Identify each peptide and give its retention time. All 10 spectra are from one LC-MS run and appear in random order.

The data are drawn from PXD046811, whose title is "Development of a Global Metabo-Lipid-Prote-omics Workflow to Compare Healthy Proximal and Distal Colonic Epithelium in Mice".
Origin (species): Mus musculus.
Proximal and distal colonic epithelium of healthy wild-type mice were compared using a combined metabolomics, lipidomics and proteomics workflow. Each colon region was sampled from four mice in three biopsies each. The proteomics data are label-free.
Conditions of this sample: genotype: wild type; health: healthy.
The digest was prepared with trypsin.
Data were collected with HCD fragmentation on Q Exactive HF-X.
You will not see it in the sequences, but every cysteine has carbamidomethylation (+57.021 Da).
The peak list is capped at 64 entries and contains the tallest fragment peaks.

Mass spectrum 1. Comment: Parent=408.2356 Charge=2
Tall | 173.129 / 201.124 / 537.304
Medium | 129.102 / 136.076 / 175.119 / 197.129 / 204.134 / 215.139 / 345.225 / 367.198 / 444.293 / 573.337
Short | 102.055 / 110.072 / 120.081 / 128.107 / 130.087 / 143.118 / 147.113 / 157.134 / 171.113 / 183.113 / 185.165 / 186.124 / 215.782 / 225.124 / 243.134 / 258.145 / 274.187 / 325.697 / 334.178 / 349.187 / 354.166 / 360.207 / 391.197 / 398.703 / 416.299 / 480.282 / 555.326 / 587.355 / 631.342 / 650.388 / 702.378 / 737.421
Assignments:
175.119: y1 +R
274.187: y2 +V
345.225: y3 +A
444.293: y4 +V
573.337: y5 +E
243.134: b2 +EL
555.326: y5-H2O
225.124: b2-H2O
354.166: b3-H2O
102.055: a1
215.139: a2
Possible peptides:
  ELEVAVR (confidence 95%)
  LEEVLGR (confidence 5%)
Elution time: 49.6 minutes

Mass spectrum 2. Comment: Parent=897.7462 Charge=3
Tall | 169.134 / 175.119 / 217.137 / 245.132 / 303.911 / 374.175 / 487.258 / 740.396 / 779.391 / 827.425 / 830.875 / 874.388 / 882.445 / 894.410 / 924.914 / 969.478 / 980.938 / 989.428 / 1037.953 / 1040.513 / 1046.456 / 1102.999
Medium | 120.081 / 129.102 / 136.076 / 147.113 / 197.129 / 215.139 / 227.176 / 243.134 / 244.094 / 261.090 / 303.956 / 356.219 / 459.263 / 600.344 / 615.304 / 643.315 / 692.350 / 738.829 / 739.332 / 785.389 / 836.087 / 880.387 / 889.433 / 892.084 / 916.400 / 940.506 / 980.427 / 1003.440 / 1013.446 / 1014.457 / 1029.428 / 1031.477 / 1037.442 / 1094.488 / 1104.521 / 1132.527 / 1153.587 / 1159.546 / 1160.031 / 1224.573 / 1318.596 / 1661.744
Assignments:
175.119: y1 +R
692.350: y5
779.391: y6 +S
894.410: y7 +D
1031.477: y8 +H
1132.527: y9 +T
738.829: y12(2+) +SQE
830.875: y14(2+) +PS
874.388: y15(2+) +S
924.914: y16(2+) +T
989.428: y17(2+) +E
1046.456: y18(2+) +N
1102.999: y19(2+) +L
1159.546: y20(2+) +L
245.132: b2 +LM
374.175: b3 +E
487.258: b4 +L
600.344: b5 +L
1014.457: y8-NH3
916.400: y16-NH3(2+)
980.427: y17-H2O(2+)
1037.442: y18-H2O(2+)
1037.953: y18-NH3(2+)
1094.488: y19-NH3(2+)
217.137: a2
459.263: a4
892.084: prec-NH3(3+)
215.139: int(EL-CO)
227.176: int(LL)
243.134: int(EL)
244.094: int(NE)
261.090: int(ME)
356.219: int(ELL)
120.081: immonium F
739.332: y12(2+) 13C
Possible peptides:
  LMELLNETSPSSQETHDSPFCLR (confidence 90%)
Elution time: 92.4 minutes

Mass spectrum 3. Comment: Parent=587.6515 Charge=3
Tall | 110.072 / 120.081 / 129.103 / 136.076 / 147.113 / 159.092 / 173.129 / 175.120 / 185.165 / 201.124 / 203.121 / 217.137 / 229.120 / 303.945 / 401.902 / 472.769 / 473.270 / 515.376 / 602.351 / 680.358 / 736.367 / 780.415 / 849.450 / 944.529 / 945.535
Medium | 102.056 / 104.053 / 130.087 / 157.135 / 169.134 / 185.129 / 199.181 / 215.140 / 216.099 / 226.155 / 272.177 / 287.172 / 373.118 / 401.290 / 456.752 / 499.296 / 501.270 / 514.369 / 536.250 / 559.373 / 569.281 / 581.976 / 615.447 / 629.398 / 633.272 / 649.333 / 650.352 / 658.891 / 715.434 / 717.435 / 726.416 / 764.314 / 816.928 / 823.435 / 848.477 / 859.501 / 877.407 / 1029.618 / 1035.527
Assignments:
175.120: y1 +R
536.250: y4 +MTE
649.333: y5 +I
736.367: y6 +S
849.450: y7 +I
1035.527: y8 +W
816.928: y14(2+)
287.172: b3 +KGT
501.270: b5 +DV
726.416: b7 +PK
456.752: b8(2+) +W
473.270: a5
581.976: prec-NH3(3+)
102.056: immonium E
104.053: immonium M
159.092: immonium W
Possible peptides:
  KGTDVPKWISIMTER (confidence 99%)
Elution time: 85.7 minutes

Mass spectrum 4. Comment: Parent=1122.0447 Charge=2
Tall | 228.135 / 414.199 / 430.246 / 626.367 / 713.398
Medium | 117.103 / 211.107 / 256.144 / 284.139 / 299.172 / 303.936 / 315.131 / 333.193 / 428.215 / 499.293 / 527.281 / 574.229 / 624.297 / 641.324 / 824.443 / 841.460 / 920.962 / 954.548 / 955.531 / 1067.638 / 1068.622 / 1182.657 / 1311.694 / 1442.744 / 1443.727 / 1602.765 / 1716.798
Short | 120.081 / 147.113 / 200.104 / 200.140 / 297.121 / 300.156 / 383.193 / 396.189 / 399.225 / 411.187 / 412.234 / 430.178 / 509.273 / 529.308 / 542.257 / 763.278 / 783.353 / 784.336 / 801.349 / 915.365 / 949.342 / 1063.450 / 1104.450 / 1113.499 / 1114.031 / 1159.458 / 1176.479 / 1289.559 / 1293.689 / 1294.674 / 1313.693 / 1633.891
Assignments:
147.113: y1 +K
333.193: y2 +W
430.246: y3 +P
529.308: y4 +V
626.367: y5 +P
713.398: y6 +S
841.460: y7 +Q
954.548: y8 +L
1067.638: y9 +L
1182.657: y10 +D
1311.694: y11 +E
1442.744: y12 +M
1602.765: y13 +C
1716.798: y14 +N
228.135: b2 +VQ
299.172: b3 +A
414.199: b4 +D
527.281: b5 +L
641.324: b6 +N
801.349: b7 +C
1176.479: b10 +MED
1289.559: b11 +L
412.234: y3-H2O
824.443: y7-NH3
1293.689: y11-H2O
1294.674: y11-NH3
211.107: b2-NH3
396.189: b4-H2O
509.273: b5-H2O
624.297: b6-NH3
783.353: b7-H2O
784.336: b7-NH3
915.365: b8-NH3
1159.458: b10-NH3
200.140: a2
200.104: int(QA)
256.144: int(PW-CO)
284.139: int(PW)
300.156: int(ADL)
315.131: int(QAD)
428.215: int(QADL)
Possible peptides:
  VQADLNCMEDLLQSPVPWK (confidence 99%)
Elution time: 110.0 minutes

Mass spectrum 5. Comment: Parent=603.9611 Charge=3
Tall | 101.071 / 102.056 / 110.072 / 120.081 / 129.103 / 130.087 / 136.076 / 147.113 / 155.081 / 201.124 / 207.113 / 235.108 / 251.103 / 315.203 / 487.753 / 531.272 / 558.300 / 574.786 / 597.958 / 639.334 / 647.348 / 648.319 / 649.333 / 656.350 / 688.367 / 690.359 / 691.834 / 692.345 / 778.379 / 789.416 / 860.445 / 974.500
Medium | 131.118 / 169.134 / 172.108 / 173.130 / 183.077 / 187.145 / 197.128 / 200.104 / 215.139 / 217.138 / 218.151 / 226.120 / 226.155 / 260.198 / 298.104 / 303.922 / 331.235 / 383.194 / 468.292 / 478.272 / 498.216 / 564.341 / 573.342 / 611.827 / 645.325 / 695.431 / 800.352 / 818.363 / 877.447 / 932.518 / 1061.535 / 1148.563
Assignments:
147.113: y1 +K
649.333: y5
778.379: y6 +E
877.447: y7 +V
974.500: y8 +P
487.753: y8(2+)
1061.535: y9 +S
531.272: y9(2+)
1148.563: y10 +S
574.786: y10(2+)
648.319: y11(2+) +F
691.834: y12(2+) +S
200.104: b2 +QA
129.103: y1-H2O
130.087: y1-NH3
183.077: b2-NH3
298.104: b3-NH3
498.216: b5-NH3
818.363: b8-H2O
101.071: a1
172.108: a2
597.958: prec-H2O(3+)
169.134: int(PV-CO)
173.130: int(LS-CO)
197.128: int(PV)
201.124: int(LS)
207.113: int(SF-CO)
235.108: int(SF)
102.056: immonium E
120.081: immonium F
Possible peptides:
  QADLSFSSPVEMKNEK (confidence 99%)
Likely also present: GADKTVKGPDGLTALEATDNQAIK (4+), giving y2 260.198, y3 331.235, y6 688.367, y7 789.416, y8 860.445
Elution time: 65.9 minutes

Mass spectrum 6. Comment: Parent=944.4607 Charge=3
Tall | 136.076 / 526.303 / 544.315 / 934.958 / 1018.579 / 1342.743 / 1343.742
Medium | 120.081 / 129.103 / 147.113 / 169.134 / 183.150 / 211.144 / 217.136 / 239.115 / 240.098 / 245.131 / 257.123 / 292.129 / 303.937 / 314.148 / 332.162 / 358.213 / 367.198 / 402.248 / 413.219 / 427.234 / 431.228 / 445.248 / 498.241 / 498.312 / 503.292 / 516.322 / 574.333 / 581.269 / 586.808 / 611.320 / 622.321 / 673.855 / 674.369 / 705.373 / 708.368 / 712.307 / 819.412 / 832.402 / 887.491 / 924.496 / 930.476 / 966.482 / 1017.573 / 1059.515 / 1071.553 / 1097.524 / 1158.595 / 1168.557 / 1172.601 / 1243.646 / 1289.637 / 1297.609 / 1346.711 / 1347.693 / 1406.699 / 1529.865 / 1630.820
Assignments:
402.248: y3 +LNR
503.292: y4 +T
574.333: y5 +A
705.373: y6 +M
819.412: y7 +N
966.482: y8 +F
1097.524: y9 +M
1168.557: y10 +A
1297.609: y11 +E
930.476: b8
1059.515: b9 +E
1172.601: b10 +L
586.808: b10(2+)
1243.646: b11 +A
622.321: b11(2+)
1406.699: b12 +Y
832.402: b14(2+) +QE
120.081: immonium F
136.076: immonium Y
Possible peptides:
  MVVSREEVELAYQEAMFNMATLNR (confidence 99%)
Likely also present: IPFSVPEVPLVFQGQTK (2+), giving y1 147.113, b2 211.144, b3 358.213, b4 445.248, b5 544.315, y6 708.368, y9 1017.573, y12 1342.743
Elution time: 109.9 minutes

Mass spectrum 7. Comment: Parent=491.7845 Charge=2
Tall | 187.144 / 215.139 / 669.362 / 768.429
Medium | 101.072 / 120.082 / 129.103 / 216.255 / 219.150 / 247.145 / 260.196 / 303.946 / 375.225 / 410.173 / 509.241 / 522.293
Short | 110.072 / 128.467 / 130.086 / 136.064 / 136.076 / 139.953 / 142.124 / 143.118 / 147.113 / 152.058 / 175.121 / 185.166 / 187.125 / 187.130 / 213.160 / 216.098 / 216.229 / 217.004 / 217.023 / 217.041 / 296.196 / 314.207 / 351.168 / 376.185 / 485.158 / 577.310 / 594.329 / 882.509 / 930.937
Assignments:
147.113: y1 +K
260.196: y2 +L
375.225: y3 +D
522.293: y4 +F
669.362: y5 +F
768.429: y6 +V
215.139: b2 +TL
314.207: b3 +V
129.103: y1-H2O
130.086: y1-NH3
296.196: b3-H2O
187.144: a2
185.166: int(LV-CO)
213.160: int(LV)
219.150: int(VF-CO)
247.145: int(VF)
376.185: int(FDL)
410.173: int(FFD)
509.241: int(VFFD)
120.082: immonium F
Possible peptides:
  TLVFFDLK (confidence 99%)
Elution time: 100.3 minutes

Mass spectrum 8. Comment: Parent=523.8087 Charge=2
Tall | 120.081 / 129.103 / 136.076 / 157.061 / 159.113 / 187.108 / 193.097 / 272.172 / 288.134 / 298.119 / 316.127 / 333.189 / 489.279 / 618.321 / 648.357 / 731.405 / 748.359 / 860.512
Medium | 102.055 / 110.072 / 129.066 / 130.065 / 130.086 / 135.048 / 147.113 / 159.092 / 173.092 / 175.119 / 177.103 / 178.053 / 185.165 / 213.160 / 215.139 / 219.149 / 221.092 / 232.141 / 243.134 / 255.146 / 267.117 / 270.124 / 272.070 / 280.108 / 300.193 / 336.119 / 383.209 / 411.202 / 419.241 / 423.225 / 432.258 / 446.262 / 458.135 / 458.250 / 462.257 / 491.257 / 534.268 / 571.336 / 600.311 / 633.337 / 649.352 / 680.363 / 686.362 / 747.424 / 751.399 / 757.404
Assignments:
147.113: y1 +K
462.257: y4 +SEV
648.357: y6 +SV
747.424: y7 +V
860.512: y8 +L
187.108: b2 +SV
300.193: b3 +L
129.103: y1-H2O
130.086: y1-NH3
159.113: a2
102.055: immonium E
Possible peptides:
  SVLVSVSEVK (confidence 99%)
Likely also present: EWIEGVTGR (2+), giving y1 175.119, y2 232.141, b2 316.127, y3 333.189, y4 432.258, y5 489.279, y6 618.321, y7 731.405
Elution time: 64.5 minutes

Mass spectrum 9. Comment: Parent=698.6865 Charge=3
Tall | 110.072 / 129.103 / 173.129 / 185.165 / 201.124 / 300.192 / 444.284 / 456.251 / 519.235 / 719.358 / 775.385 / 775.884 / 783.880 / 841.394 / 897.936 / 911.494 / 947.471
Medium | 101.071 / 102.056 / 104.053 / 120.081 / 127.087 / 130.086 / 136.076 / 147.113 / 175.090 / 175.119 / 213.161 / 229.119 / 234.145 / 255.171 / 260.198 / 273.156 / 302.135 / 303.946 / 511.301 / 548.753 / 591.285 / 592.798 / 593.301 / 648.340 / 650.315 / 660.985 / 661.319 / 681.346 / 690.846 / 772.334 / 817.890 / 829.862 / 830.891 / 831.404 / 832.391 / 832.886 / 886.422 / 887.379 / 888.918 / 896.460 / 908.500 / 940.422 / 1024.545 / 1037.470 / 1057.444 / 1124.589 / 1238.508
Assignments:
147.113: y1 +K
234.145: y2 +S
444.284: y4 +PL
908.500: y9
511.301: y10(2+) +L
690.846: y13(2+) +EDD
719.358: y14(2+) +G
783.880: y15(2+) +E
841.394: y16(2+) +D
897.936: y17(2+) +I
947.471: y18(2+) +V
201.124: b2 +SL
300.192: b3 +V
129.103: y1-H2O
130.086: y1-NH3
832.391: y16-H2O(2+)
832.886: y16-NH3(2+)
940.422: b9-H2O
173.129: a2
185.165: int(LV-CO)
213.161: int(LV)
229.119: int(ID)
102.056: immonium E
110.072: immonium H
Possible peptides:
  SLVIDEGEDDLGRGGHPLSK (confidence 99%)
Elution time: 64.0 minutes

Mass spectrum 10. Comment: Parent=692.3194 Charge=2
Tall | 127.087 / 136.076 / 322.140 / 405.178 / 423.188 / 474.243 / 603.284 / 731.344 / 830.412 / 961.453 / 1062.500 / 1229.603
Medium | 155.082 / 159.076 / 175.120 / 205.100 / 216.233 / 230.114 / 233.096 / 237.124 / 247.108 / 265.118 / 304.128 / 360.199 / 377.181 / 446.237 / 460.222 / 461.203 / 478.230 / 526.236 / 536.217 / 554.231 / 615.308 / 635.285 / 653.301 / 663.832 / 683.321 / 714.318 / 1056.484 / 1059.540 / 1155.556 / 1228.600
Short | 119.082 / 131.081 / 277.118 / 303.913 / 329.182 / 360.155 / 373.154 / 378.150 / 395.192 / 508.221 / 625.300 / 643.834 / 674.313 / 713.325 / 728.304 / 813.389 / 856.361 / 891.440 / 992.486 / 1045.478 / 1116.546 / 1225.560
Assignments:
175.120: y1 +R
360.199: y3 +GQ
474.243: y4 +N
603.284: y5 +E
731.344: y6 +Q
830.412: y7 +V
961.453: y8 +M
1062.500: y9 +T
1225.560: y10 +Y
159.076: b2 +TG
322.140: b3 +Y
423.188: b4 +T
554.231: b5 +M
653.301: b6 +V
714.318: y6-NH3
813.389: y7-NH3
1045.478: y9-NH3
304.128: b3-H2O
405.178: b4-H2O
536.217: b5-H2O
635.285: b6-H2O
131.081: a2
395.192: a4
526.236: a5
625.300: a6
683.321: prec-H2O(2+)
205.100: int(TM-CO)
233.096: int(TM)
237.124: int(YT-CO)
247.108: int(YT-H2O)
265.118: int(YT)
460.222: int(TMVQ)
136.076: immonium Y
Possible peptides:
  TGYTMVQENGQR (confidence 99%)
Elution time: 42.1 minutes